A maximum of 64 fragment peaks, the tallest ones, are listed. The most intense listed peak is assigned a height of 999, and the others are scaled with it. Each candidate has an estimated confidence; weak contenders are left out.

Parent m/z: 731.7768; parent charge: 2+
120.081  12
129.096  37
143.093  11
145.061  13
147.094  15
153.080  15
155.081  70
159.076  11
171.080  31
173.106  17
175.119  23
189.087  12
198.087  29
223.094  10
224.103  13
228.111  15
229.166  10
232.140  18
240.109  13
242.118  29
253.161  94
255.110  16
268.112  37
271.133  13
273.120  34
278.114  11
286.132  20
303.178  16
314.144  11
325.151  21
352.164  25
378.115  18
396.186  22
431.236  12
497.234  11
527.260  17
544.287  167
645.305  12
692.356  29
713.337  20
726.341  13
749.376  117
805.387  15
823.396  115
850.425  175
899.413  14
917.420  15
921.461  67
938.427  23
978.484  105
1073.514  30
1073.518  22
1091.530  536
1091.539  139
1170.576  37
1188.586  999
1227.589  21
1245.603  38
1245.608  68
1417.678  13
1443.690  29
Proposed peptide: M[Oxidation]DDM[Oxidation]DPSTFESR
Conf.: high
Alternatives: none in contention
Modified residues: oxidation on M1 and oxidation on M4
Precursor mass error: +0.2 ppm
Bonds covered: 4 of 11
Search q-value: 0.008
Labelled peaks:
imm F 120.08
y1+ 175.12
y6+ 726.34
y7-H2O+ 805.39
y7+ 823.40
y8+ 938.43

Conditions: Digestion protease: trypsin.